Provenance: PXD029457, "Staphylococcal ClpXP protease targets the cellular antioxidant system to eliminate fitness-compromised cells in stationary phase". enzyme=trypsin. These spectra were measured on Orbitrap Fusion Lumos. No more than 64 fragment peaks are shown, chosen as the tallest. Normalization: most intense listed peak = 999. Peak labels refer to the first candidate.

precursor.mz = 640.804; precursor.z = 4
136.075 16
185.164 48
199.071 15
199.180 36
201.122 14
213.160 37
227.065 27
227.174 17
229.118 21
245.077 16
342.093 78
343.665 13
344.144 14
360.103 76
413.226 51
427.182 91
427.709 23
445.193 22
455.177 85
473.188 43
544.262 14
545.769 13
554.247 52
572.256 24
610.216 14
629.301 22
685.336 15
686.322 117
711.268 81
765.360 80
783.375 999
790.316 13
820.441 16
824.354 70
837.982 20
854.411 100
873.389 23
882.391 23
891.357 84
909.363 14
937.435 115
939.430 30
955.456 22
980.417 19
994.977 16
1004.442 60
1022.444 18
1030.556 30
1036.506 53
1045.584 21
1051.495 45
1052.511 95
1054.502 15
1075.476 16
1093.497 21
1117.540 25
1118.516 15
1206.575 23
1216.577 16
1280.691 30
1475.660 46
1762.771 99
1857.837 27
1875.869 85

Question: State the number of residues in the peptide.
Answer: 24 residues.

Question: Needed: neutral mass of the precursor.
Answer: 2559.187 Da, from (m/z − 1.00728) × 4.

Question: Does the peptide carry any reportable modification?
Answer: No, none to report.

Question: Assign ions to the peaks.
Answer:
185.164	int(LV-CO)
199.180	int(II-CO)
201.122	int(DL-CO)
213.160	int(LV)
227.065	b(2)-H2O+
227.174	int(II)
229.118	int(DL)
245.077	b(2)+
342.093	b(3)-H2O+
343.665	y(6)++
344.144	int(DDL)
360.103	b(3)+
413.226	y(3)+
427.709	y(8)++
445.193	a(4)+
455.177	b(4)-H2O+
473.188	b(4)+
544.262	a(5)+
554.247	b(5)-H2O+
572.256	b(5)+
629.301	y(5)+
685.336	b(6)+
686.322	y(6)+
765.360	y(7)-H2O+
783.375	y(7)+
854.411	y(8)+
955.456	y(9)+
994.977	y(19)++
1052.511	y(10)+
1475.660	y(14)+
1762.771	y(17)+
1857.837	b(18)-NH3+
1875.869	y(18)+

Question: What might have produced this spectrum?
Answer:
- EDDLVIITADHGNDPTAPGTDHTR: 99%

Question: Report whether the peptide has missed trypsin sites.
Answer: No, none.

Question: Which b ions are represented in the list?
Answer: b2, b3, b4, b5 and b6.

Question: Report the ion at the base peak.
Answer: The signal at m/z 783.375 is annotated y(7)+: the last 7 residues (PGTDHTR), charge 1+.